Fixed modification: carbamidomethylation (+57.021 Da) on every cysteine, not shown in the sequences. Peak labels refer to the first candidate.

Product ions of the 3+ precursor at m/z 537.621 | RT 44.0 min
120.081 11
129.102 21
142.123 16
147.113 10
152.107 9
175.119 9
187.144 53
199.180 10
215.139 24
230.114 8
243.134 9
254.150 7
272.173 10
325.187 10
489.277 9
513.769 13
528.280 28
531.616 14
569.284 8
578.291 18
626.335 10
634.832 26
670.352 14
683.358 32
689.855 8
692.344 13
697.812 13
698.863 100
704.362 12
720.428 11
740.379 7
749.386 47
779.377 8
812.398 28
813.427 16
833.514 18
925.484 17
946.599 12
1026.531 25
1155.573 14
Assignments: 175.119 is y1; 489.277 is y4; 626.335 is y5; 683.358 is y6; 812.398 is y7; 925.484 is y8; 1026.531 is y9; 513.769 is y9(2+); 1155.573 is y10; 578.291 is y10(2+); 634.832 is y11(2+); 670.352 is y12(2+); 698.863 is y13(2+); 749.386 is y14(2+); 215.139 is b2; 569.284 is y10-18(2+); 689.855 is y13-18(2+); 740.379 is y14-18(2+); 254.150 is b3-18; 325.187 is b4-18; 187.144 is a2; 531.616 is p-18(3+); 230.114 is TGA internal; 243.134 is LE internal
Matches:
1) LTGALETLEGHSNLR - very strong, 99%
Modifications: none
Elemental formula: C68H115N21O24
Calculated monoisotopic mass: 1609.8424 Da
Share of listed intensity explained: 70%
From protein: Condensin complex subunit capg-1 (capg-1, G5EFJ4)
Residues: 418-432
Protein's organism: Caenorhabditis elegans
Order not shown by the fragments: S12-L14

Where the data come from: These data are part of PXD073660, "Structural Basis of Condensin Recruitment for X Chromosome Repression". Sampled organism(s): Caenorhabditis elegans. Recombinant proteins cross-linked with 0.5 mM BS3, cross-linked bands excised from SDS-PAGE, in-gel trypsin digest; Vanquish Neo with 50 cm µPAC Neo column, 60 min gradient; Orbitrap Ascend DDA, stepped HCD. Experimental condition: treatment: BS3 cross-linking; dose: 0.5 mM BS3; extract: in-gel trypsin digest of cross-linked bands. Digestion: trypsin. Spectra were acquired on Orbitrap Ascend.